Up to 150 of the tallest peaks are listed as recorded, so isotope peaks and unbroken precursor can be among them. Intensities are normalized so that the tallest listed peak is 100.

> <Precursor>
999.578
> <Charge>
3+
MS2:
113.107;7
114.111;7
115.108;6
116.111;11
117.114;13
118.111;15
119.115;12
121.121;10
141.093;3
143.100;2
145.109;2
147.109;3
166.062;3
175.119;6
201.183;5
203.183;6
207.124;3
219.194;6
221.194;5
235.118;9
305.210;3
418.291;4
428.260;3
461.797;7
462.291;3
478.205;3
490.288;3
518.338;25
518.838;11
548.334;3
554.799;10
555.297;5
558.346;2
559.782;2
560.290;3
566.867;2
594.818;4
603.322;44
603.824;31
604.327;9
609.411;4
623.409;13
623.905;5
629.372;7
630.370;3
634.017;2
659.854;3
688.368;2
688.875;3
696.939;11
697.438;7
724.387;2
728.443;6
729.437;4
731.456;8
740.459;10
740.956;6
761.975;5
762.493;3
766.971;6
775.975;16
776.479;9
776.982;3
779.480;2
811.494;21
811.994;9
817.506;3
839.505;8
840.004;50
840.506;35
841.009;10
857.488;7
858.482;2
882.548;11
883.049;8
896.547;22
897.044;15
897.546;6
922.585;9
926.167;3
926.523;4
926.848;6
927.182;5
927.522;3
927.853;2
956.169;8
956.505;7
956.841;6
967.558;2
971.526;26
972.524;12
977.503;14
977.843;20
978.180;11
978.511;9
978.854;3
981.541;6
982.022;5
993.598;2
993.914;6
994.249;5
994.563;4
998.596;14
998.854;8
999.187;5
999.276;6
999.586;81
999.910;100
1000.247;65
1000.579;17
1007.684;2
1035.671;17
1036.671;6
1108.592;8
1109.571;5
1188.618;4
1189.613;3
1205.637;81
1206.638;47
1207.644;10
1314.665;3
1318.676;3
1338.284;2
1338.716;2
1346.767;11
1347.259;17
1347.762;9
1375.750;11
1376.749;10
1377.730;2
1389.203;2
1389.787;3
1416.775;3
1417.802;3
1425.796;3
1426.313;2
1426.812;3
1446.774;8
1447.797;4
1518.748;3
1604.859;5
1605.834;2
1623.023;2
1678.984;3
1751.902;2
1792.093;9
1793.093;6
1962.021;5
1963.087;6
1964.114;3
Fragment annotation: y1 +R 175.119, y5 558.346, y6 +A 629.372, y7 +V 728.443, y8 +E 857.488, y9 +N 971.526, y10 +H 1108.592, y10^2 554.799, y11 +P 1205.637, y11^2 603.322, y12^2 +L 659.854, y13 +G 1375.750, y13^2 688.368, y14 +A 1446.774, y16 +SA 1604.859, y17 +F 1751.902, y19 +PI 1962.021, y19^2 981.541, b2 +(itraq8)-GQ 490.288, b3 +K(itraq8) 922.585, b3^2 461.797, b4 +I 1035.671, b4^2 518.338, b5^2 +P 566.867, b6^2 +I 623.409, b7^2 +F 696.939, b8^2 +S 740.459, b9^2 +A 775.975, b10^2 +A 811.494, b11 +G 1678.984, b11^2 840.004, b12 +L 1792.093, b12^2 896.547, y11-NH3 1188.618, y11-NH3^2 594.818, b8-H2O^2 731.456, b9-H2O^2 766.971, a2 462.291, a4 1007.684, parent-NH3^3 993.914, int. PH-CO 207.124, int. PH 235.118, int. PHNE 478.205, cleaved tag 305.210, tag reporter 113.107, tag reporter 114.111, tag reporter 115.108, tag reporter 116.111, tag reporter 117.114, tag reporter 118.111, tag reporter 119.115, tag reporter 121.121, b4^2 iso1 518.838, y10^2 iso1 555.297, y11^2 iso1 603.824, y11^2 iso2 604.327, b6^2 iso1 623.905, y6 iso1 630.370, y13^2 iso1 688.875, b7^2 iso1 697.438, b8^2 iso1 740.956, b9^2 iso1 776.479, b9^2 iso2 776.982, b10^2 iso1 811.994, b11^2 iso1 840.506, b11^2 iso2 841.009, b12^2 iso1 897.044, b12^2 iso2 897.546, y9 iso1 972.524, parent-NH3^3 iso1 994.249, b4 iso1 1036.671, y11-NH3 iso1 1189.613, y11 iso1 1206.638, y11 iso2 1207.644, y13 iso1 1376.749, b12 iso1 1793.093
Candidate: (itraq8)-GQK(itraq8)IPIFSAAGLPHNEVAAQIAR
Match confidence: almost certain, 99%
Modifications: an iTRAQ 8-plex tag on the N-terminus and an iTRAQ 8-plex tag on K3; Matched intensity: 58%; Bonds covered: 18 of 22; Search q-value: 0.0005

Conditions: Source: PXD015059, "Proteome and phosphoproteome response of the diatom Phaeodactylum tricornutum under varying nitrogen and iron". Sample species: Phaeodactylum tricornutum. Conditions of this sample: material: cells. Digestion enzyme: trypsin. The instrument was LTQ Orbitrap Velos.